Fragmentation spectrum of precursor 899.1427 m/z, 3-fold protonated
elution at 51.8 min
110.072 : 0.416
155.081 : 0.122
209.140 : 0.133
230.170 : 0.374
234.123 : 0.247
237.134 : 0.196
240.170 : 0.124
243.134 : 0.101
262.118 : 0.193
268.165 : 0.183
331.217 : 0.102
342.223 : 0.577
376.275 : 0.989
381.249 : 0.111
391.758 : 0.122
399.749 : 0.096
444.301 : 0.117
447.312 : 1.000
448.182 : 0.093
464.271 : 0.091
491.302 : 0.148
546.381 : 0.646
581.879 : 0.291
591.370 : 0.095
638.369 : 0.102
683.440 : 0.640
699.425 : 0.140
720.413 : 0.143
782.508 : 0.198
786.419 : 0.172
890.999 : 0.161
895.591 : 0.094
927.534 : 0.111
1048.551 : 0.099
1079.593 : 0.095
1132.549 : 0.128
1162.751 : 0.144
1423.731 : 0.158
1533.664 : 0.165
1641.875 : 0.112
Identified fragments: 110.072 imm. H | 155.081 internal PG | 209.140 internal VH-28 | 230.170 cleaved tag | 234.123 a2 | 237.134 internal VH | 243.134 internal EI | 262.118 b2 | 268.165 internal PGI | 342.223 y4^2 | 376.275 y1 | 381.249 internal PGIL | 391.758 y5^2 | 447.312 y2 | 448.182 b4 | 546.381 y3 | 581.879 y9^2 | 683.440 y4 | 782.508 y5 | 895.591 y6 | 1162.751 y9 | 1533.664 b12
Putative IDs:
1) NFGEWDYHEILEPGILVHVAK(tmt) | 0.90
Mods: a TMT 6/10/11-plex tag on K21 | Molecular formula: C124[13C]4H188N29[15N]O34 | Bonds covered: 9 of 20 | Source protein: Dissimilatory-type sulfite reductase subunit beta (dsrB, A0A6P1ZKV4) | Residues: 37-57 | Protein's organism: Oceanidesulfovibrio marinus | Residues whose order the peaks leave open: N1-F2, G3-E4, W5-E12, P13-I15

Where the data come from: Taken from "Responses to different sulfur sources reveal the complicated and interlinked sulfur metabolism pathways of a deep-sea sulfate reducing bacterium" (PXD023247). Organism: Oceanidesulfovibrio marinus. Sample details: run type: fraction series; strain: CS1; material: cells. Proteins were subjected to digestion with trypsin. MS instrument: Q Exactive Plus | fragmentation: HCD.